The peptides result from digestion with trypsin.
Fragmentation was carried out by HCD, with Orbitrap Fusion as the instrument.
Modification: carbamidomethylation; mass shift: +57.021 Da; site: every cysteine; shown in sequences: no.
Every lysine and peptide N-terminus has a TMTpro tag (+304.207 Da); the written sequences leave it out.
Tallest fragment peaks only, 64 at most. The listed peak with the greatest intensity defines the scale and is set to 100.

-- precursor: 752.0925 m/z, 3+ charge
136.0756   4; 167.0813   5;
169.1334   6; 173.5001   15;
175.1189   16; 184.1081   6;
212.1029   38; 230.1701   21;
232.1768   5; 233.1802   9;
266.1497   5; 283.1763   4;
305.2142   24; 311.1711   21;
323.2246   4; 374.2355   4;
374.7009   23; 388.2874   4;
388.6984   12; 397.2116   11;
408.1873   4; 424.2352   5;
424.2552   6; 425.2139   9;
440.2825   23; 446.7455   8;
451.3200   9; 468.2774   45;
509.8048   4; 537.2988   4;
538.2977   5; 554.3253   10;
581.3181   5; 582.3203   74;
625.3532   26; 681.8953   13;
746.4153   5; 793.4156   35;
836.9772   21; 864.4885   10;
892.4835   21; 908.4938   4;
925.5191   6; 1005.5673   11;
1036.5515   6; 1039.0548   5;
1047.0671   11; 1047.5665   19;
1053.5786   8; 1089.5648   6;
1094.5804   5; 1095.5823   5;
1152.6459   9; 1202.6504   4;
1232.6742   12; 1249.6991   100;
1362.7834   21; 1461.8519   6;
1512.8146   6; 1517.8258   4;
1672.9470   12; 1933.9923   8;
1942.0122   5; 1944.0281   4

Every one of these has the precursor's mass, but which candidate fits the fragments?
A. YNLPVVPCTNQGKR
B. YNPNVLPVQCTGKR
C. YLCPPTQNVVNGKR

It's B: YNPNVLPVQCTGKR. Per candidate, the matched b and y ions number 5 for A, 16 for B and 3 for C.

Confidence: 99%
Fragment annotation:
| m/z | ion |
|---|---|
| 175.12 | y1 |
| 925.52 | y5 |
| 1053.58 | y6 |
| 1152.65 | y7 |
| 1249.70 | y8 |
| 625.35 | y8++ |
| 1362.78 | y9 |
| 681.90 | y9++ |
| 1461.85 | y10 |
| 1672.95 | y12 |
| 836.98 | y12++ |
| 468.28 | b1 |
| 582.32 | b2 |
| 793.42 | b4 |
| 892.48 | b5 |
| 1005.57 | b6 |
| 908.49 | y5-NH3 |
| 1036.55 | y6-NH3 |
| 1232.67 | y8-NH3 |
| 440.28 | a1 |
| 554.33 | a2 |
| 864.49 | a5 |
| 746.42 | precursor-NH3+++ |
| 184.11 | internal NP-CO |
| 212.10 | internal NP |
| 311.17 | internal PNV |
| 424.26 | internal PNVL |
| 425.21 | internal NPNV |
| 136.08 | immonium Y |
| 305.21 | tag ion |